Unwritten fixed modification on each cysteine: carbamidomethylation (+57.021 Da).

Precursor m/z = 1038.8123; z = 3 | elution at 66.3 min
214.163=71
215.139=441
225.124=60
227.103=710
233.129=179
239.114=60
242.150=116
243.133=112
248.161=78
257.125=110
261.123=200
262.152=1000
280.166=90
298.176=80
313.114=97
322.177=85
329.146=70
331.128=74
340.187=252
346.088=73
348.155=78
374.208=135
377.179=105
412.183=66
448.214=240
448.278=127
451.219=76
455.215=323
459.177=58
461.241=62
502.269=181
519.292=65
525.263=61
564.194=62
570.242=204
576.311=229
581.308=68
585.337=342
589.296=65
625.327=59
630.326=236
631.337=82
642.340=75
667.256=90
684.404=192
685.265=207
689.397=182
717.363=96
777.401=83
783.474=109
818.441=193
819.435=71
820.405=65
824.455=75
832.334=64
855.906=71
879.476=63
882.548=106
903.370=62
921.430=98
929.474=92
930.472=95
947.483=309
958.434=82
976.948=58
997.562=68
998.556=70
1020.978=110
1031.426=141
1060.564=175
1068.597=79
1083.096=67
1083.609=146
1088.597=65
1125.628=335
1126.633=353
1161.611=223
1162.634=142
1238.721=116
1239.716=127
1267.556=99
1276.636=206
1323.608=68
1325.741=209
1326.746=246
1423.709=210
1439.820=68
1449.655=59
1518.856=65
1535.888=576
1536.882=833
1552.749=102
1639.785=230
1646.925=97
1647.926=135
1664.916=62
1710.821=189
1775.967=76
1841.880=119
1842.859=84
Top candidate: ELPELDDDFAQMASEFDTLEELKADSR
Match probability: 99%
Runners-up: none
Elemental formula: C133H204N32O52S
Calculated monoisotopic mass: 3113.4023 Da
Precursor error: +4.1 ppm
Share of listed intensity explained: 41%
Bond coverage: 19 of 26
Source protein: Trigger factor (tig, A0ABY6I559)
Species: Streptomyces peucetius
Neutral mass: 3113.415 Da
Order not fixed by the main ion series: E1-L2, L5-F9, A10-Q11, S26-R27
Peaks accounted for: a_2 = 215.14, b_2-H2O = 225.12, b_2 = 243.13, y_2 = 262.15, b_3-H2O = 322.18, b_3 = 340.19, int(DDD) = 346.09, y_3 = 377.18, y_4 = 448.21, b_4-H2O = 451.22, int(PELD) = 455.22, int(PELDD) = 570.24, y_5 = 576.31, y_10²⁺ = 581.31, int(PELDDD) = 685.27, y_6 = 689.40, y_7 = 818.44, y_14²⁺ = 820.41, y_15²⁺ = 855.91, y_16²⁺ = 921.43, y_8-H2O = 929.47, y_8-H2O iso1 = 930.47, y_8 = 947.48, y_17-NH3²⁺ = 976.95, y_18²⁺ = 1020.98, y_9 = 1060.56, y_10 = 1161.61, y_11 = 1276.64, y_23²⁺ = 1323.61, y_12 = 1423.71, y_13 = 1552.75, y_14 = 1639.79, y_15 = 1710.82, y_16 = 1841.88
Another precursor seems to contribute: LVVDNTFASPYLQQPISLGADVVVHSLTK [z=3] - y_2 = 248.16, y_4 = 448.28, y_5 = 585.34, y_6 = 684.40, y_7 = 783.47, y_9 = 997.56, y_11 = 1125.63, y_13 = 1325.74, y_15 = 1535.89

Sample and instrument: Source organism: Streptomyces peucetius subsp. caesius. Protease for the digest: trypsin. Peptides were fragmented with HCD and the spectra were recorded on Q Exactive HF.